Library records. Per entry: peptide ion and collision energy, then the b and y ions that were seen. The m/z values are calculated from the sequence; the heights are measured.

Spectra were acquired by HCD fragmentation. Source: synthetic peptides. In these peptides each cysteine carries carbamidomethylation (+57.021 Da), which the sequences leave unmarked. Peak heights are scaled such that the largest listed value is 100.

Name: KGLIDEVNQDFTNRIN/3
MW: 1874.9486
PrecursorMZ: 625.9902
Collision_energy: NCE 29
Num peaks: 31
133.061 38 y1
246.145 9 y2
299.208 7 b3
309.172 4 y5++
328.684 2 b6++
378.219 2 b7++
382.706 8 y6++
402.246 10 y3
412.292 31 b4
435.240 11 b8++
499.269 19 b9++
504.249 4 y8++
516.289 42 y4
527.319 16 b5
556.783 10 b10++
561.270 3 y9++
617.337 100 y5
630.317 1 b11++
656.361 58 b6
680.841 3 b12++
755.430 65 b7
764.405 66 y6
815.913 26 b14++
869.473 34 b8
872.455 16 b15++
879.432 46 y7
997.531 5 b9
1007.490 9 y8
1112.558 21 b10
1121.533 2 y9
1259.627 1 b11

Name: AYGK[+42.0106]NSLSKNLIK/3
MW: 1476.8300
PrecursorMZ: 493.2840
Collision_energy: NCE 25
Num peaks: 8
147.113 2 y1
235.108 7 b2
508.809 3 y9++
593.861 3 y10++
622.372 100 y11++
702.451 2 y6
703.904 16 y12++
1016.610 2 y9

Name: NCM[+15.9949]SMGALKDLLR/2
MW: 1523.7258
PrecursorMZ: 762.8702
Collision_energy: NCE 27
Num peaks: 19
175.119 28 y1
275.081 62 b2
401.287 65 y3
422.116 20 b3
509.148 19 b4
516.314 26 y4
625.833 46 y11++
644.409 35 y5
705.849 64 y12++
757.493 40 y6
768.247 18 b7
828.530 34 y7
885.552 100 y8
1016.592 63 y9
1103.624 94 y10
1124.453 23 b10
1237.537 13 b11
1250.660 45 y11
1350.621 11 b12

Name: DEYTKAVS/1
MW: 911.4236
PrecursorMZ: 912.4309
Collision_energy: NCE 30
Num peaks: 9
205.118 3 y2
245.077 42 b2
404.250 28 y4
408.140 40 b3
505.298 12 y5
509.188 61 b4
637.283 19 b5
708.320 100 b6
807.388 49 b7

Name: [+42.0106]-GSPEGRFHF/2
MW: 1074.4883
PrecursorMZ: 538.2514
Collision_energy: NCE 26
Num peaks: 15
166.086 4 y1
187.071 5 b2
284.124 1 b3
303.145 6 y2
332.172 2 y5++
445.219 100 y7++
450.214 2 y3
455.712 41 b8++
488.735 21 y8++
626.289 3 b6
663.336 8 y5
773.358 10 b7
792.379 6 y6
889.432 11 y7
910.417 3 b8

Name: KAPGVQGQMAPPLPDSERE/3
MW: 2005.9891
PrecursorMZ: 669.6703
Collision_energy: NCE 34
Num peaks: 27
148.060 5 y1
200.139 4 b2
291.174 2 b6++
297.192 2 b3
304.162 4 y2
319.685 1 b7++
354.214 1 b4
366.662 14 y6++
383.714 5 b8++
423.204 2 y7++
449.234 4 b9++
453.282 4 b5
471.730 5 y8++
484.753 3 b10++
520.256 100 y9++
533.279 2 b11++
581.341 3 b6
635.263 4 y5
638.348 2 b13++
732.316 41 y6
766.421 12 b8
845.400 5 y7
897.461 6 b9
942.453 24 y8
968.498 13 b10
1039.505 25 y9
1110.543 2 y10

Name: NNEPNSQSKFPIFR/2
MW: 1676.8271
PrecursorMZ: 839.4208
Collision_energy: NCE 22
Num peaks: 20
175.119 8 y1
229.093 22 b2
322.187 6 y2
358.136 22 b3
435.271 2 y3
532.324 45 y4
656.263 2 b6
660.857 100 y11++
679.393 23 y5
725.378 22 y12++
782.399 14 y13++
784.322 4 b7
894.520 9 y7
999.449 7 b9
1022.578 5 y8
1109.610 4 y9
1146.517 22 b10
1320.706 38 y11
1449.749 3 y12
1503.723 5 b13

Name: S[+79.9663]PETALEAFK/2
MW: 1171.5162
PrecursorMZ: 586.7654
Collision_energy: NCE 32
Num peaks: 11
147.113 39 y1
294.181 22 y2
365.218 15 y3
394.101 5 b3
494.261 35 y4
503.266 26 y9++
607.345 19 y5
678.382 24 y6
779.430 100 y7
908.472 27 y8
1005.525 7 y9

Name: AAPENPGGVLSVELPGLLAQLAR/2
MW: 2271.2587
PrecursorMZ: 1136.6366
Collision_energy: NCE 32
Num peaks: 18
175.119 7 y1
483.220 8 b5
558.336 10 y5
671.420 6 y6
793.384 8 b9
895.530 22 y18++
938.578 100 y9
1051.662 37 y10
1065.599 15 y21++
1180.705 53 y11
1279.773 32 y12
1366.805 73 y13
1479.889 68 y14
1578.958 13 y15
1635.979 14 y16
1693.001 13 y17
1790.053 66 y18
1904.096 6 y19

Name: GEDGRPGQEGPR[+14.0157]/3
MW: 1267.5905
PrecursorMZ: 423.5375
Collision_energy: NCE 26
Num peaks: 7
187.071 10 b2
343.209 4 y3
377.696 3 y7++
472.251 3 y4
484.257 23 y9++
541.771 100 y10++
754.384 3 y7

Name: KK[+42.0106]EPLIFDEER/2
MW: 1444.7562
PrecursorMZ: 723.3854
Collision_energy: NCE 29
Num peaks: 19
175.119 8 y1
299.208 21 b2
304.162 10 y2
428.250 27 b3
433.204 12 y3
509.764 5 y8++
548.231 4 y4
638.387 4 b5
659.338 8 y10++
695.299 16 y5
751.471 5 b6
808.384 9 y6
921.468 7 y7
1013.567 6 b8
1018.520 100 y8
1142.609 5 b9
1147.563 53 y9
1271.652 1 b10
1317.668 25 y10